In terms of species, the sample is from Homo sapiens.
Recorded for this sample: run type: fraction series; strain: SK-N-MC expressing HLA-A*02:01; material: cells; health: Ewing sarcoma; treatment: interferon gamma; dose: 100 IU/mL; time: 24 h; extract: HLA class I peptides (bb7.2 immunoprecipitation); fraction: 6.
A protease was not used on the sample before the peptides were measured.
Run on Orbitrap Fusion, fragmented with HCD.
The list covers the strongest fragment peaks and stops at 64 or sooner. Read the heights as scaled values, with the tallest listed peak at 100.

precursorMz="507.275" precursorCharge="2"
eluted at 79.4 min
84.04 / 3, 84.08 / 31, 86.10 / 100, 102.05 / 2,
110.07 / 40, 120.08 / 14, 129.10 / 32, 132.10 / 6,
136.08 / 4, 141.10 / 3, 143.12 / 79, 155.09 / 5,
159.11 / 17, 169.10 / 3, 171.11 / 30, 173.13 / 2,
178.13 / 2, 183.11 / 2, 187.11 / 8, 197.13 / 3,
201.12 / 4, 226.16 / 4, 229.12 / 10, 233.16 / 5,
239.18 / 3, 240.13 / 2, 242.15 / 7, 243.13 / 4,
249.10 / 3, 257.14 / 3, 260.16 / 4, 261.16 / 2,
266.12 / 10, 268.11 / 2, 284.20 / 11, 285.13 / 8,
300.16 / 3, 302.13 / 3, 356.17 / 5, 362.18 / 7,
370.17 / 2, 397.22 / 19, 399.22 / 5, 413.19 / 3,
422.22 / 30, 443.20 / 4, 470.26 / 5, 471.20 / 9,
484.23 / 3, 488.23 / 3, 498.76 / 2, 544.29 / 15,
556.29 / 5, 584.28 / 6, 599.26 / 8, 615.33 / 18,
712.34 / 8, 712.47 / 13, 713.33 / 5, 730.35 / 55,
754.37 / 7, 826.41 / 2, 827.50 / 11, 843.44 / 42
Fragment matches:
132.10: y1
260.16: y2
397.22: y3
544.29: y4
615.33: y5
730.35: y6
843.44: y7
422.22: y7(2+)
171.11: b2
284.20: b3
399.22: b4
470.26: b5
242.15: y2-H2O
243.13: y2-NH3
712.34: y6-H2O
713.33: y6-NH3
826.41: y7-NH3
143.12: a2
498.76: precursor-NH3(2+)
201.12: internal ID-CO
229.12: internal ID
257.14: internal FH-CO
266.12: internal HQ
285.13: internal FH
300.16: internal IDA
356.17: internal AFH
413.19: internal FHQ
471.20: internal DAFH
484.23: internal AFHQ
84.04: imm Q-NH3
86.10: imm L/I
110.07: imm H
120.08: imm F
Proposed sequence: GIIDAFHQI - 99%
Mods: none
Monoisotopic mass: 1012.5342 Da
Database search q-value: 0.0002
Taxon: Homo sapiens